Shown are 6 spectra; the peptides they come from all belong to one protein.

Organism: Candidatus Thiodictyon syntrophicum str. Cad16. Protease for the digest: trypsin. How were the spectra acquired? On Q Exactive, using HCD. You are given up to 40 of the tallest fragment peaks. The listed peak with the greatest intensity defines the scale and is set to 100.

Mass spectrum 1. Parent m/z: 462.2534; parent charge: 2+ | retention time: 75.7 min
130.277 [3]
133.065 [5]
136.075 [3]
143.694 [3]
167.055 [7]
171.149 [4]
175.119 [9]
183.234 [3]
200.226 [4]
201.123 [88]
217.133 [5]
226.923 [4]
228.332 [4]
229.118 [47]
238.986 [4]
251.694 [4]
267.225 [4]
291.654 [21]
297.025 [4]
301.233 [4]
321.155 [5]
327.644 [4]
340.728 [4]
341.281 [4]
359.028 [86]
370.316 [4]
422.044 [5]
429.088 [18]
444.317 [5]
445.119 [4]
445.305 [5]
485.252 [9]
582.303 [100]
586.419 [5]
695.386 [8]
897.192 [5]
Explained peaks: 175.119 = y1, 485.252 = y3, 582.303 = y4, 291.654 = y4^2, 695.386 = y5, 229.118 = b2, 321.155 = y2-17, 201.123 = a2, 136.075 = immonium Y
Assignment: DLLPFYR (good)

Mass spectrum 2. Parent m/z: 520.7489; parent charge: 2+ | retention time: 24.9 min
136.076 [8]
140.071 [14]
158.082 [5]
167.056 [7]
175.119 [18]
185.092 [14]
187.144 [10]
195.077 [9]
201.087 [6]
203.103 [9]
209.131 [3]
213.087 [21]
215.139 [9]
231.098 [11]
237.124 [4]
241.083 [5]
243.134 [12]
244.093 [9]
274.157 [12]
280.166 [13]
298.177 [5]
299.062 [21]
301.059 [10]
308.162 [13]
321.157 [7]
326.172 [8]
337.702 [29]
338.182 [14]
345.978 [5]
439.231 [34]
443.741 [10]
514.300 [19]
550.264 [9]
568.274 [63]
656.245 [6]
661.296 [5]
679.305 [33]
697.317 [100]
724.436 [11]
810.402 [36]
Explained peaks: 175.119 = y1, 338.182 = y2, 439.231 = y3, 568.274 = y4, 697.317 = y5, 810.402 = y6, 231.098 = b2, 321.157 = y2-17, 550.264 = y4-18, 679.305 = y5-18, 213.087 = b2-18, 326.172 = b3-18, 203.103 = a2, 187.144 = TI-28 internal, 215.139 = TI internal, 243.134 = IE internal, 136.076 = immonium Y
Assignment: ETIEETYR (firm)

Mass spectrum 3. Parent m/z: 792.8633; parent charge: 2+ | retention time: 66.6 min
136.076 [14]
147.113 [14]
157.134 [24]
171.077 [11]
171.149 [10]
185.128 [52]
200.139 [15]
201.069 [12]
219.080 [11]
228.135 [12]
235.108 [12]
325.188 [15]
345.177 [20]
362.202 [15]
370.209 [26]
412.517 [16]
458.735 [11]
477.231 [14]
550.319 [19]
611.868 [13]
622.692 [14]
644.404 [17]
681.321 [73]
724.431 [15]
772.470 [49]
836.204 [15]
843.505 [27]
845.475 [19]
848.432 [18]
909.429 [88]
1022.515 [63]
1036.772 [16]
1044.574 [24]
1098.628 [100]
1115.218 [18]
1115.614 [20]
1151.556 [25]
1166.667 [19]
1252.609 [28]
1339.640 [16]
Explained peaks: 147.113 = y1, 362.202 = y3, 477.231 = y4, 681.321 = y6, 909.429 = y8, 1022.515 = y9, 1151.556 = y10, 1252.609 = y11, 1339.640 = y12, 345.177 = y3-17
Assignment: GGMSTEIDLGFDQSK (firm)

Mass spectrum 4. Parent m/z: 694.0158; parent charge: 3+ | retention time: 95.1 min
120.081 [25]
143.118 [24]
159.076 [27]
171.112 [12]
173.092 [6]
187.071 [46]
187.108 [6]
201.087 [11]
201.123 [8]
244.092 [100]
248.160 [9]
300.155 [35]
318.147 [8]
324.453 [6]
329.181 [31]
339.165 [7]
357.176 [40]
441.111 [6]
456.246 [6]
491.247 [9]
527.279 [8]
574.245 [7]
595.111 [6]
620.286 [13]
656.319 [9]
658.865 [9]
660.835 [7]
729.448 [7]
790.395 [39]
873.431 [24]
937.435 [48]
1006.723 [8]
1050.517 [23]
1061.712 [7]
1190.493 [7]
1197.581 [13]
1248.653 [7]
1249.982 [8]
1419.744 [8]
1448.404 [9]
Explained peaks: 248.160 = y2, 491.247 = y4, 620.286 = y5, 790.395 = y7, 937.435 = y8, 1050.517 = y9, 1197.581 = y10, 187.071 = b2, 244.092 = b3, 357.176 = b4, 456.246 = b5, 527.279 = b6, 656.319 = b7, 873.431 = y8-64, 339.165 = b4-18, 159.076 = a2, 329.181 = a4, 143.118 = GI-28 internal, 171.112 = GI internal, 173.092 = AE-28 internal, 201.087 = AE internal, 300.155 = VAE internal, 318.147 = IM(ox)G internal, 120.081 = immonium F
Assignment: DAGIVAEVQFIM(ox)GLENETK (firm)

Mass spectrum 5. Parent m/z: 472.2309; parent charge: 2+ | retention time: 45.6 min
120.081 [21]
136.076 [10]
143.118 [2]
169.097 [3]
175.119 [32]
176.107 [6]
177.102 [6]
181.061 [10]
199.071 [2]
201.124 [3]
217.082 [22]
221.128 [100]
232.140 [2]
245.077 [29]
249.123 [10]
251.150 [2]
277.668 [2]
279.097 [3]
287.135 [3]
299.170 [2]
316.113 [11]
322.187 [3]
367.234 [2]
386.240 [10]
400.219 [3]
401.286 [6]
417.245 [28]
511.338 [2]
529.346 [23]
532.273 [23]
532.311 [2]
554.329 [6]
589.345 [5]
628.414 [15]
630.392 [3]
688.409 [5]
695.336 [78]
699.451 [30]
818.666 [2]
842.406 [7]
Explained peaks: 175.119 = y1, 417.245 = y3, 532.273 = y4, 695.336 = y5, 842.406 = y6, 249.123 = b2, 287.135 = y2-17, 400.219 = y3-17, 221.128 = a2, 279.097 = YD internal, 120.081 = immonium F, 136.076 = immonium Y
Assignment: TFYDLER (firm)
Apparently also in the isolation window: LHAPVAVVAPAPAAK, 3+, precursor 471.29. Ions: 251.150 = b2, 322.187 = b3, 386.240 = y4, 554.329 = y6, 589.345 = b6, 688.409 = b7

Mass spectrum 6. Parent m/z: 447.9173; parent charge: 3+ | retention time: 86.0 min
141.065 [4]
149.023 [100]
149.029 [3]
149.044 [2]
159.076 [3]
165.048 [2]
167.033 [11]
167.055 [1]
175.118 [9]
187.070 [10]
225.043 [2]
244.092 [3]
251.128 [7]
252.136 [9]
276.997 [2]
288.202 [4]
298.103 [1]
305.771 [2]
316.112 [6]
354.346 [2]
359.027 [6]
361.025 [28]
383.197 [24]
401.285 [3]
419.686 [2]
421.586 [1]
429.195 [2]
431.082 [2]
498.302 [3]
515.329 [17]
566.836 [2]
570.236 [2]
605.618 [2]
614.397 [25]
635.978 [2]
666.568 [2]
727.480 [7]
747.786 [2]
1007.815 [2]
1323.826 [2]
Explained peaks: 175.118 = y1, 288.202 = y2, 401.285 = y3, 515.329 = y4, 614.397 = y5, 727.480 = y6, 187.070 = b2, 244.092 = b3, 498.302 = y4-17, 159.076 = a2, 298.103 = EGE-18 internal, 316.112 = EGE internal, 429.195 = GEEI internal
Assignment: GEGEEIIVNLLR (firm)

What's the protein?
Magnesium-protoporphyrin IX monomethyl ester anaerobic oxidative cyclase (THSYN_31385, A0A2K8UIS9).

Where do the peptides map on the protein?
GEGEEIIVNLLR (123-134), DLLPFYR (289-295), DAGIVAEVQFIMGLENETK (335-353), ETIEETYR (354-361), TFYDLER (464-470), GGMSTEIDLGFDQSK (475-489).

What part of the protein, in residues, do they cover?
68 out of 553 residues (12%).